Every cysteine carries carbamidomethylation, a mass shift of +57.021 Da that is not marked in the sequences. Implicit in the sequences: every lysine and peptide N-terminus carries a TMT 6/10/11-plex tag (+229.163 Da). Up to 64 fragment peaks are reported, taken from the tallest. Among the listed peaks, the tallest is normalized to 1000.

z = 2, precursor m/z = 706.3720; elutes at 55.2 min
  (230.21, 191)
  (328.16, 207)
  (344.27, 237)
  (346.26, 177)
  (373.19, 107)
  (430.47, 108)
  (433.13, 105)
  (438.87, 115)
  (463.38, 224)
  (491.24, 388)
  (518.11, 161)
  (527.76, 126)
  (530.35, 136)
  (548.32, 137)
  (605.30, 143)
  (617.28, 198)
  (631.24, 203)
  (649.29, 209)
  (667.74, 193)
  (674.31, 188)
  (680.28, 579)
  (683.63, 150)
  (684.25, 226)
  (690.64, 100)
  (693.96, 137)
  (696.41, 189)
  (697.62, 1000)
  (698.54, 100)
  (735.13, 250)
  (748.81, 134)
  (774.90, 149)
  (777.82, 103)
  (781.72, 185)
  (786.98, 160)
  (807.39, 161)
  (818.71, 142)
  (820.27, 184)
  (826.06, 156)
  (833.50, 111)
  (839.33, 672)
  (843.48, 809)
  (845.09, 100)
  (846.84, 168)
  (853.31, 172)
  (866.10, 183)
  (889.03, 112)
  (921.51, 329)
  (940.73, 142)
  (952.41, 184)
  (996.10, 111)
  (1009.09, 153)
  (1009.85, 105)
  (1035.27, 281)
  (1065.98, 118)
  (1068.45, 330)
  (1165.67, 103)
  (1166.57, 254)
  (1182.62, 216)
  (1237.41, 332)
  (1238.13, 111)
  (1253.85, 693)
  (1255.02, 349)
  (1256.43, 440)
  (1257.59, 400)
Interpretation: NFGCPFTLAR - 95%
PTMs: only the fixed ones
Elemental formula: C61[13C]4H99N16[15N]O16S
Theoretical neutral mass: 1410.7281 Da
Mass error: +1.0 ppm
Bond coverage: 6 of 9
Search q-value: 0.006
Stretches of unproven order: C4-F6, T7-L8
Ion assignments: 344.27: b1; 463.38: a2; 491.24: b2; 530.35: b3-H2O; 548.32: b3; 680.28: a4; 697.62: parent-H2O(2+); 921.51: y8; 952.41: b6; 1068.45: y9; 1166.57: b8; 1237.41: b9

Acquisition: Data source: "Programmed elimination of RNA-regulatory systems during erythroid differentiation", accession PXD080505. Species in the dataset: Homo sapiens and Mus musculus. Sample conditions: material: sorted blood reticulocytes; method: TMT multiplexed, SPS-MS3 with FAIMS; fraction: BPRP fraction 03. The digest was prepared with trypsin. The spectra were recorded with CID fragmentation. Low-resolution MS/MS; allow 0.5 m/z on fragment masses.